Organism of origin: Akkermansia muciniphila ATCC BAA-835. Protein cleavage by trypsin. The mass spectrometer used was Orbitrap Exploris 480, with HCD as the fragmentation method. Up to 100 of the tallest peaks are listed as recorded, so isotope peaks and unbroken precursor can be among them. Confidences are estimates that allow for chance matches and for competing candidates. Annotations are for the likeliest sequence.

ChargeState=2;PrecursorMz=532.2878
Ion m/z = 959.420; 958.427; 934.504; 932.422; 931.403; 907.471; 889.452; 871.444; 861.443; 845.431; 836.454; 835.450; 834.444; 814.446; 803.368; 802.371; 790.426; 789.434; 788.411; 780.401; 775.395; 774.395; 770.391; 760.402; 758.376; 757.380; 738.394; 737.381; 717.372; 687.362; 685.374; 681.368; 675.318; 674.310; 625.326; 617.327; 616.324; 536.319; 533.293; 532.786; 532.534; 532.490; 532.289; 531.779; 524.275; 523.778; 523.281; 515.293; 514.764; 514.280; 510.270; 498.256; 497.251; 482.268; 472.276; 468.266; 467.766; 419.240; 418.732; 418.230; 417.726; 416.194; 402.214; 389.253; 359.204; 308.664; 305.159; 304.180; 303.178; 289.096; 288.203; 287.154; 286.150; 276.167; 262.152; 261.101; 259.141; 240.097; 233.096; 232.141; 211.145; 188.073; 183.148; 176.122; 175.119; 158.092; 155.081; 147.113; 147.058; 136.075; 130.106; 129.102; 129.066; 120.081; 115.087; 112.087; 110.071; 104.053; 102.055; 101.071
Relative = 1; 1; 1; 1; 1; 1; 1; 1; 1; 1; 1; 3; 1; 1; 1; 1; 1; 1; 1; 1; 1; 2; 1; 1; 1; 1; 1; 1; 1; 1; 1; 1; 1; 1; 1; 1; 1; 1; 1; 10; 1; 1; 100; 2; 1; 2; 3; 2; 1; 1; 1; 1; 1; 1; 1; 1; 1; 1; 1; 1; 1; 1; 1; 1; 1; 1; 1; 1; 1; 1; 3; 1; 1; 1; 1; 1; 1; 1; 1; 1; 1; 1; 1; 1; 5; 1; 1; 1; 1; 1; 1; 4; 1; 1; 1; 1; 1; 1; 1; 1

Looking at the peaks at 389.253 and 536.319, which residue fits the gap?
Subtraction gives 147.066, which matches the residue mass of phenylalanine (F) (147.068).

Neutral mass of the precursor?
That works out to 1062.561 Da: (m/z − 1.00728) × 2.

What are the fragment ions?
175.119: y1, 276.167: y2, 389.253: y3, 536.319: y4, 467.766: y7(2+), 788.411: b6, 889.452: b7, 158.092: y1-NH3, 259.141: y2-NH3, 789.434: y6-NH3, 240.097: b2-H2O, 770.391: b6-H2O, 871.444: b7-H2O, 102.055: a1, 523.281: precursor-H2O(2+), 532.289: precursor(2+), 101.071: Imm-Q, 112.087: Imm-R-NH3, 120.081: Imm-F, 176.122: y1+i, 468.266: y7(2+)+i, 523.778: precursor-H2O(2+)+i, 524.275: precursor-H2O(2+)+2i, 532.786: precursor(2+)+i, 533.293: precursor(2+)+2i

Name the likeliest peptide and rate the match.
EQNRFLTR
Conf.: confident

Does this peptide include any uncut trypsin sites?
Count: 1. Location: after R4.

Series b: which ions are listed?
b6 and b7.

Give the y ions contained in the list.
y1, y2, y3, y4 and y7.